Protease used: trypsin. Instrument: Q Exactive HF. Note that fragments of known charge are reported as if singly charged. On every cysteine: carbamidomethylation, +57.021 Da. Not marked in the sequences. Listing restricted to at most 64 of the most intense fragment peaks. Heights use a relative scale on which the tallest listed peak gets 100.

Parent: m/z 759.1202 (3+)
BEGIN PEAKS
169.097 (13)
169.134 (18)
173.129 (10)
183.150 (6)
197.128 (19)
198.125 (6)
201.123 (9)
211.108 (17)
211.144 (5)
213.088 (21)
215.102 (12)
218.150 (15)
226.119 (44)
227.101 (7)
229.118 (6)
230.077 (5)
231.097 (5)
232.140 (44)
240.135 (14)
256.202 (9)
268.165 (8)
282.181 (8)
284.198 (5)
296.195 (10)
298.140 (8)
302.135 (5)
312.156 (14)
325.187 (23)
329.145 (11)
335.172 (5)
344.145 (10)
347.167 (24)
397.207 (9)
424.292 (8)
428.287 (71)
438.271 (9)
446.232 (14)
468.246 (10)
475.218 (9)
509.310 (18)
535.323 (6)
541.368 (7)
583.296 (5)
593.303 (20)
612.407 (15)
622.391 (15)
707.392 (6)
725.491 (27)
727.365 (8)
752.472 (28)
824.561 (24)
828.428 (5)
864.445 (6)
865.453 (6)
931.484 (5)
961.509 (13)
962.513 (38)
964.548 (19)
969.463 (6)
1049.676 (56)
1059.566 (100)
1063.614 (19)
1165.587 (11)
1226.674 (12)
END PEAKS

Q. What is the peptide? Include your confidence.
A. {"SLQKPVVPDVYPQVLAIPIAK": 0.99}

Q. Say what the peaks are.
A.
mz,ion
173.129,a2
201.123,b2
218.150,y2
282.181,int. AIP
284.198,int. VLA
296.195,int. PVV
312.156,b3-NH3
325.187,int. PQV
424.292,int. KPVV
428.287,y4
438.271,int. PQVL
475.218,int. PDVY
509.310,int. PQVLA
541.368,y5
612.407,y6
622.391,int. PQVLAI
725.491,y7
752.472,b7
824.561,y8
964.548,b9
1049.676,y10
1063.614,b10
1226.674,b11

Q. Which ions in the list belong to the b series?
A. b2, b7, b9, b10 and b11.

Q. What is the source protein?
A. Lon protease homolog, mitochondrial (PIM1, A0AA44WTB9), residues 173 to 193.

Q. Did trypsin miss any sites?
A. There are none.

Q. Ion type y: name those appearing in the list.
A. y2, y4, y5, y6, y7, y8 and y10.